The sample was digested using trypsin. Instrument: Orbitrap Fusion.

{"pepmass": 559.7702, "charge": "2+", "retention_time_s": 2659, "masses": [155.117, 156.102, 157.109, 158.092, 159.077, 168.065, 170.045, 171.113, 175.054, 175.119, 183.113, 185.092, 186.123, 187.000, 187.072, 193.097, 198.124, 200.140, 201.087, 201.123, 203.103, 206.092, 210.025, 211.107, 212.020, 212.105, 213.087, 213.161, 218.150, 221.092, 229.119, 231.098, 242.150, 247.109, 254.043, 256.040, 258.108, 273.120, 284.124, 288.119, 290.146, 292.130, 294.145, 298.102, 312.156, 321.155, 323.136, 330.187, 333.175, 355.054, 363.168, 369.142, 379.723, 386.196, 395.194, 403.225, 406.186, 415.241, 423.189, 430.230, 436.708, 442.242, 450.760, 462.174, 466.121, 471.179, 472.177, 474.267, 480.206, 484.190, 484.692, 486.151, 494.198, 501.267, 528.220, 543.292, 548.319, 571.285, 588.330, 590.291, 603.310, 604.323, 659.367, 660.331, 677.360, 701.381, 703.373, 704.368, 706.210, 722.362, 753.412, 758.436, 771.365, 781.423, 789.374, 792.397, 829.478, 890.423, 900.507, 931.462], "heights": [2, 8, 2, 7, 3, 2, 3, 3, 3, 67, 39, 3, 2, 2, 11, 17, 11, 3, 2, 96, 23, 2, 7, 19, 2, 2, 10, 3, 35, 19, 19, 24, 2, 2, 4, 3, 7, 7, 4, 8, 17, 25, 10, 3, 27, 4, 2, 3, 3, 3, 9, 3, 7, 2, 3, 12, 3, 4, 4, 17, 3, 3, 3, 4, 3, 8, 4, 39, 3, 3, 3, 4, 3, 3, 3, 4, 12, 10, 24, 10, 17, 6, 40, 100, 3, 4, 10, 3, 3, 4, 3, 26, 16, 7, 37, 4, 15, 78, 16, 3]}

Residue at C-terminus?
That is arginine (R).

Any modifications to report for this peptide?
Modifications to report: none.

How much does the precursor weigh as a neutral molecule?
With 1.00728 as the proton mass, (m/z − 1.00728) × 2 = 1117.526 Da.

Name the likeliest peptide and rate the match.
EVTEGEAIDR (prob. 0.99)

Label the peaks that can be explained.
175.119: y1 +R
290.146: y2 +D
474.267: y4 +AI
603.310: y5 +E
660.331: y6 +G
789.374: y7 +E
395.194: y7²⁺
890.423: y8 +T
229.119: b2 +EV
157.109: y1-H2O
158.092: y1-NH3
273.120: y2-NH3
771.365: y7-H2O
436.708: y8-H2O²⁺
211.107: b2-H2O
312.156: b3-H2O
201.123: a2
159.077: int. EG-CO
187.072: int. EG
201.087: int. EA
203.103: int. TE-CO
213.087: int. TE-H2O
231.098: int. TE
258.108: int. GEA
288.119: int. TEG

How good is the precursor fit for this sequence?
A theoretical m/z of 559.7698 puts the error at +0.6 ppm.

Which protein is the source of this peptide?
CobG (SPO2864, Q5LPI4, Ruegeria pomeroyi), residues 170 to 179.

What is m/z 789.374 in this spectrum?
m/z 789.374, ion y7, the last 7 residues (EGEAIDR), charge 1+.